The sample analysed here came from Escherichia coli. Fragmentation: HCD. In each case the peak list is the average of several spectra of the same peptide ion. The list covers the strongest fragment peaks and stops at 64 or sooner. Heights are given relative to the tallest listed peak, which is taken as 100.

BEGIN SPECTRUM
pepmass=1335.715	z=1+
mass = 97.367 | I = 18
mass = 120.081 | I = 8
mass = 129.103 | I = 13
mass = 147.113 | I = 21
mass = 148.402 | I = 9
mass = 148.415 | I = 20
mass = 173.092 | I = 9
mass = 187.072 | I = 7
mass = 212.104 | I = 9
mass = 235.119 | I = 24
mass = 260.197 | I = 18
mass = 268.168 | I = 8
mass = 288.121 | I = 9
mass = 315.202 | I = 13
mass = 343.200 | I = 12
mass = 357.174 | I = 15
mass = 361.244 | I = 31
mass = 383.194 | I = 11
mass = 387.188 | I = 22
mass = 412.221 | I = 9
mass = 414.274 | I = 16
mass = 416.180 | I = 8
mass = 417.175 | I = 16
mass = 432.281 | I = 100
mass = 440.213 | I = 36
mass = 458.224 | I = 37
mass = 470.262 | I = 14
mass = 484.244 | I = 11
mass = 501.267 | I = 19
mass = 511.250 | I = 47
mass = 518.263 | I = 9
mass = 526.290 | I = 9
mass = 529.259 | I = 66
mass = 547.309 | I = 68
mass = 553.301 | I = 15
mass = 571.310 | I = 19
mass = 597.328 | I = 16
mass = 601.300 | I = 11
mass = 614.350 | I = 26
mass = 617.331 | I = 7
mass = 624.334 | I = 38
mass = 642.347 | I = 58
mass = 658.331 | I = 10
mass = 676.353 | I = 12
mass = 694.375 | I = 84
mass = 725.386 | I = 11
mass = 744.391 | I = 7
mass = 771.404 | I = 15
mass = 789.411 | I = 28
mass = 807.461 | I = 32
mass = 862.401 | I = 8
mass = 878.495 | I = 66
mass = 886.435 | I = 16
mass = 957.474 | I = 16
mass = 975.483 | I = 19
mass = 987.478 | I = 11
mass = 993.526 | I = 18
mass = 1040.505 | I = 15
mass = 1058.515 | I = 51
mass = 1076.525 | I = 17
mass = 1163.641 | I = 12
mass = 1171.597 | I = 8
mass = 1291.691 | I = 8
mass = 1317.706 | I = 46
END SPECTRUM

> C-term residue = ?
It is lysine (K).

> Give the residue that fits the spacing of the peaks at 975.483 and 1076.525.
A residue mass of 101.048, that of threonine (T), matches the observed gap of 101.042.

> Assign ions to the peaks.
- 147.113: y_1
- 260.197: y_2
- 361.244: y_3
- 432.281: y_4
- 547.309: y_5
- 694.375: y_6
- 807.461: y_7
- 878.495: y_8
- 993.526: y_9
- 1163.641: y_11
- 173.092: b_2
- 343.200: b_4
- 458.224: b_5
- 529.259: b_6
- 642.347: b_7
- 789.411: b_8
- 975.483: b_10
- 1076.525: b_11
- 129.103: y_1-H2O
- 414.274: y_4-H2O
- 511.250: b_6-H2O
- 624.334: b_7-H2O
- 771.404: b_8-H2O
- 886.435: b_9-H2O
- 957.474: b_10-H2O
- 1058.515: b_11-H2O
- 1171.597: b_12-H2O
- 315.202: a_4
- 501.267: a_6
- 614.350: a_7
- 1317.706: precursor-H2O
- 187.072: int(DA)
- 288.121: int(DAT)
- 357.174: int(GLDA)
- 387.188: int(TGLD)
- 120.081: imm F

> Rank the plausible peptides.
ATGLDALFDATIK
Posterior probability: 0.99

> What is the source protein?
Phosphopentomutase (deoB, P0A6K6), residues 275 to 287.

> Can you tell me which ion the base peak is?
m/z 432.281 represents y_4, namely the last 4 residues (ATIK), charge 1+.

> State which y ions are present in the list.
y1, y2, y3, y4, y5, y6, y7, y8, y9 and y11.